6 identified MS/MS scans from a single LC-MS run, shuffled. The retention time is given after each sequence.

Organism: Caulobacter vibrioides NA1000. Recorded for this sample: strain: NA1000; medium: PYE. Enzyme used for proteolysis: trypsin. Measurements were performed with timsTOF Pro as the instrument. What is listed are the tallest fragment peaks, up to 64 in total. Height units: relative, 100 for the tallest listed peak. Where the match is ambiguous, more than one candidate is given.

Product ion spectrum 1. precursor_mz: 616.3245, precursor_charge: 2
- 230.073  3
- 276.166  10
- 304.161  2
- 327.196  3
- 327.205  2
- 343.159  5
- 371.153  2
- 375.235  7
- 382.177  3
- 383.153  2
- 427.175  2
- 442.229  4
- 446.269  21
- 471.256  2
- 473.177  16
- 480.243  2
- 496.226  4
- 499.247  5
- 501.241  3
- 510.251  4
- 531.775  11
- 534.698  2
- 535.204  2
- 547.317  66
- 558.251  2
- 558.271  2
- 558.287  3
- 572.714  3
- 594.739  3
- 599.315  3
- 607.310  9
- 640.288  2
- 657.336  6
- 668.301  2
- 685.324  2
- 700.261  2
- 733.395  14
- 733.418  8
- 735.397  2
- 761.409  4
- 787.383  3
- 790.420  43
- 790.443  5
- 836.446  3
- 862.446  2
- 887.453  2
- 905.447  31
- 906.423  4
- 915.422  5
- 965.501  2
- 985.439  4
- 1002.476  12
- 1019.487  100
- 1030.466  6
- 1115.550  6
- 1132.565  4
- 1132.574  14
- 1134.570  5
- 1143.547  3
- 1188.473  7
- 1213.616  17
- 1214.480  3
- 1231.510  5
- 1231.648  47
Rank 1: VLNDGWTAVTR [99%]
Fragment assignments: 276.17 [y2] | 327.21 [b3] | 343.16 [int LND] | 375.24 [y3] | 442.23 [b4] | 446.27 [y4] | 471.26 [a5] | 473.18 [int NDGW] | 499.25 [b5] | 501.24 [y9-H2O++] | 510.25 [y9++] | 547.32 [y5] | 558.27 [y10-NH3++] | 607.31 [parent-H2O++] | 657.34 [a6] | 668.30 [b6-NH3] | 685.32 [b6] | 733.40 [y6] | 790.42 [y7] | 905.45 [y8] | 1002.48 [y9-NH3] | 1019.49 [y9] | 1115.55 [y10-NH3] | 1132.57 [y10] | 1231.65 [parent]
RT: 31.4 min

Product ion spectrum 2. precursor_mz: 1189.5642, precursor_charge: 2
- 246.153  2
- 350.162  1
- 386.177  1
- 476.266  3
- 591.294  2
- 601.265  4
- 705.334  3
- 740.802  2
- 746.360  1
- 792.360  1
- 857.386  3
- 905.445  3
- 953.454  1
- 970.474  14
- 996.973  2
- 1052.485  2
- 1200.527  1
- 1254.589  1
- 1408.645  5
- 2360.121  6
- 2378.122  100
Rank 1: AWQQSQQLPADGYLSNDMVAR [99%]
Fragment assignments: 246.15 [y2] | 386.18 [b3] | 476.27 [y4] | 591.29 [y5] | 601.27 [b5] | 705.33 [y6] | 792.36 [y7] | 857.39 [b7] | 905.45 [y8] | 953.45 [b8-NH3] | 970.47 [b8] | 996.97 [y18++] | 1052.49 [y19-NH3++] | 1408.65 [y13] | 2378.12 [parent]
RT: 39.0 min

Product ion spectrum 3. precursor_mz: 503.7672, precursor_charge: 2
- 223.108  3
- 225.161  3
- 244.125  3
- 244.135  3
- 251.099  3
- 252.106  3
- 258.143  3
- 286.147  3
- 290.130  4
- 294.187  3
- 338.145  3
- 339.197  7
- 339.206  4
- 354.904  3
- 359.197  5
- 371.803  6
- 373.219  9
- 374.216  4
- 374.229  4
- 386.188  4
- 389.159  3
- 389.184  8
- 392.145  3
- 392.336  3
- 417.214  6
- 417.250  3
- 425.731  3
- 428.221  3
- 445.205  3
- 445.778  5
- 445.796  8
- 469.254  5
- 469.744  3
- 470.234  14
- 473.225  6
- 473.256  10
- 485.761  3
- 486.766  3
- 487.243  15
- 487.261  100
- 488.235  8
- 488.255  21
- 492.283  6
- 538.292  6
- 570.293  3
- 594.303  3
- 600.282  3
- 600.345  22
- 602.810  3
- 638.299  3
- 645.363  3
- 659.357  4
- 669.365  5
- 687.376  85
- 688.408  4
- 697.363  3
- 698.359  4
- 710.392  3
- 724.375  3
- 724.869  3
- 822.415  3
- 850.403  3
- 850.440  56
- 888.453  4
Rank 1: GVYSLPSQR [99%]
Fragment assignments: 244.14 [y4++] | 286.15 [y2-NH3] | 389.18 [b4-H2O] | 417.21 [y7-NH3++] | 469.25 [y4-H2O] | 470.23 [y4-NH3] | 487.26 [y4] | 600.35 [y5] | 669.37 [y6-H2O] | 687.38 [y6] | 850.44 [y7]
RT: 22.9 min

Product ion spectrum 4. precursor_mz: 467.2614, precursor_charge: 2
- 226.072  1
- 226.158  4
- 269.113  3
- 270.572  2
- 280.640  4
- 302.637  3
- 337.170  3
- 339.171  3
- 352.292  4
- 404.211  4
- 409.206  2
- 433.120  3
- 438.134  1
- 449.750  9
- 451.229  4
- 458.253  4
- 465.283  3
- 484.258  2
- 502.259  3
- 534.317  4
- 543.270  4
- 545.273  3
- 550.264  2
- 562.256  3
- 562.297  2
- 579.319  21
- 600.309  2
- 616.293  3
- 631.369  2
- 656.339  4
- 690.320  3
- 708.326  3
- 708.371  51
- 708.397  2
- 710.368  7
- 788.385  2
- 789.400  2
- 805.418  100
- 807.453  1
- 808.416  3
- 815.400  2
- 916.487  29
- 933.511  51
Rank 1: KPEKFER [95%]
Fragment assignments: 226.16 [b2] | 451.23 [y3] | 458.25 [parent-H2O++] | 465.28 [b4-H2O] | 562.30 [y4-NH3] | 579.32 [y4] | 708.37 [y5] | 788.39 [y6-NH3] | 805.42 [y6] | 933.51 [parent]
RT: 3.3 min

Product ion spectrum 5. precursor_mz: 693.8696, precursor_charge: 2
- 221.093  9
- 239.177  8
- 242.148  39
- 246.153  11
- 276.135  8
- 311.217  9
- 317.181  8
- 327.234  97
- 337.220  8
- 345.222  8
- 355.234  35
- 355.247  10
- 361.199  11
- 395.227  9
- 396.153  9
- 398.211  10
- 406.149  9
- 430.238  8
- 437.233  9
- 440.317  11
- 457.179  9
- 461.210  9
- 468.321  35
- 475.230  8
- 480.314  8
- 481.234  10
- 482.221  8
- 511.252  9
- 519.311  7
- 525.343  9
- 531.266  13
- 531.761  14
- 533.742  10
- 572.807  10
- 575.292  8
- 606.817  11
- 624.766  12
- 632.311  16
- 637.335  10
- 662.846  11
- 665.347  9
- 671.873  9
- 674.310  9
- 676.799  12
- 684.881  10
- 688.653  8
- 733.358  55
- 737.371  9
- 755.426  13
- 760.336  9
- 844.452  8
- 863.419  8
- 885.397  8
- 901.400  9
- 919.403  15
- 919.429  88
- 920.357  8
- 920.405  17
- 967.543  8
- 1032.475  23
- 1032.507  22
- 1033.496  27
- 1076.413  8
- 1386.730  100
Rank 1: LGALIGETTGGNQR [99%]
Fragment assignments: 242.15 [b3] | 337.22 [b4-H2O] | 355.23 [b4] | 468.32 [b5] | 525.34 [b6] | 531.27 [y5] | 632.31 [y6] | 637.34 [y13++] | 733.36 [y7] | 755.43 [b8] | 901.40 [y9-H2O] | 919.43 [y9] | 1032.51 [y10] | 1386.73 [parent]
RT: 27.2 min

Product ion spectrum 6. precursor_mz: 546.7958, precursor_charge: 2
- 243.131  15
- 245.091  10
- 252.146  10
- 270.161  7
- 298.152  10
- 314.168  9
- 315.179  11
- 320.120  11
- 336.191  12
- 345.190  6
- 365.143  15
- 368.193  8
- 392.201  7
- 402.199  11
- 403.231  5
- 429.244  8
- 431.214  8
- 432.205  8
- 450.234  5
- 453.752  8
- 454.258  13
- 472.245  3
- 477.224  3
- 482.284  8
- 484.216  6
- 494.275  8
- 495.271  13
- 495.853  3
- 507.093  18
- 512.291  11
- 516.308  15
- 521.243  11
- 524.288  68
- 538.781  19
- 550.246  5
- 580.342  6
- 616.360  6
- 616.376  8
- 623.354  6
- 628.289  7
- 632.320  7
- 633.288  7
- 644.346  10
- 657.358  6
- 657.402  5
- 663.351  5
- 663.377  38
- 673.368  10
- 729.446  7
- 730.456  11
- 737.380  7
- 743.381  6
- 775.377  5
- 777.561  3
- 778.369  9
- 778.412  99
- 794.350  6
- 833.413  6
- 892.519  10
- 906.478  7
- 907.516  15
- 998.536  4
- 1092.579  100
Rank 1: WKDFLEVR [99%]
Fragment assignments: 298.15 [b2-NH3] | 315.18 [b2] | 403.23 [y3] | 453.75 [y7++] | 516.31 [y4] | 663.38 [y5] | 778.41 [y6] | 1092.58 [parent]
RT: 34.8 min